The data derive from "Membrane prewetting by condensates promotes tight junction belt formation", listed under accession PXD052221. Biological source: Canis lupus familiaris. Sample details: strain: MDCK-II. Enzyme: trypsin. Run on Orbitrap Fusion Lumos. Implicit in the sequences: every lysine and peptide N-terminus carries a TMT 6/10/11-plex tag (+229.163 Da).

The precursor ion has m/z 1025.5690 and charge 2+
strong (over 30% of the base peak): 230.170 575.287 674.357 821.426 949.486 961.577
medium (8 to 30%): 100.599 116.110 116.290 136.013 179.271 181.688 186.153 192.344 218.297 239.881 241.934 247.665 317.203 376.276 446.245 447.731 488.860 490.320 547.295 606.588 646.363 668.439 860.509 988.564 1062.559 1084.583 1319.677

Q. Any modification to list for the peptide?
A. No.

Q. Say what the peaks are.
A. 376.28 [y1 +K]; 490.32 [y2 +N]; 860.51 [y5 +EQI]; 988.56 [y6 +Q]; 317.20 [b1 +S]; 446.25 [b2 +E]; 575.29 [b3 +E]; 674.36 [b4 +V]; 821.43 [b5 +F]; 949.49 [b6 +Q]; 1319.68 [b9 +LQE]; 547.30 [a3]; 646.36 [a4]; 230.17 [tag ion]

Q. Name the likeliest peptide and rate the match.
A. {"SEEVFQLQEQINK": "confident"}

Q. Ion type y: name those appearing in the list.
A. y1, y2, y5 and y6.

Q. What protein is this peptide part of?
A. Golgin B1 (A0A8C0TDE4), residues 1342 to 1354; it is shared, with other genes numbering 9.